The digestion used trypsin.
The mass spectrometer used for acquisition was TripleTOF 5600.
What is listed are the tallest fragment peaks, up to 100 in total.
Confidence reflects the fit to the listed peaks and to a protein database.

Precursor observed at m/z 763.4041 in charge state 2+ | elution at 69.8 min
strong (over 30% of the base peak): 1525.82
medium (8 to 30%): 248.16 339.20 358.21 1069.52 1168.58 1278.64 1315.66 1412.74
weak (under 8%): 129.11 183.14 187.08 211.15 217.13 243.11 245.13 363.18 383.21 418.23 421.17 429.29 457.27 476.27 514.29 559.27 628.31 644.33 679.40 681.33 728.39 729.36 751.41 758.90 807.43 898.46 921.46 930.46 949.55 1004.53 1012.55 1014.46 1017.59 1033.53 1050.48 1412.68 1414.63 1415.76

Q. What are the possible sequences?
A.
  LPFVGNFFQIDTK | 99%

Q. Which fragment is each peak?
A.
1069.52 y9+
1315.66 y11+
1412.74 y12+
1168.58 y10+
358.21 b3+
1278.64 b11+
248.16 y2+
751.41 y6+
476.27 y4+
898.46 y7+
363.18 y3+
1033.53 b9-NH3+

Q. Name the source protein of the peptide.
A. Cytochrome P450 2J5 (Cyp2j5, O54749), residues 50 to 62.

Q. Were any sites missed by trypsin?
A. Zero missed sites.